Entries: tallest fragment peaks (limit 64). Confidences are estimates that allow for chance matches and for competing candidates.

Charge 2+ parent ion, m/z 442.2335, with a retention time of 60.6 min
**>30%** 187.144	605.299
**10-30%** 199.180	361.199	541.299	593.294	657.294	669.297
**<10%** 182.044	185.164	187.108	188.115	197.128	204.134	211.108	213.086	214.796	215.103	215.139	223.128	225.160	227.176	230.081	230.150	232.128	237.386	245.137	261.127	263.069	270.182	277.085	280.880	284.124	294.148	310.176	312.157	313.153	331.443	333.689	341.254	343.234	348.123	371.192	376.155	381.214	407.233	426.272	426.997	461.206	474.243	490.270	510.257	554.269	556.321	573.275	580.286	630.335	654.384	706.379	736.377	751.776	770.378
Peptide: LLM[Oxidation]EAYK (90%)
Mods: oxidation on M3
Error: +0.4 ppm
Explained intensity: 17%
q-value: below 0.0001
Fragment matches: a2 at 199.180; b2 at 227.176; y2 at 310.176; y3 at 381.214; y4 at 510.257; y5-64 at 593.294; y5 at 657.294; y6-64 at 706.379; y6 at 770.378

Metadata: The sample under study is from Chlorobaculum tepidum TLS. Experimental condition: material: whole cell lysate; time: 20 hours post incubation. Digestion enzyme: trypsin. MS/MS fragmentation: HCD.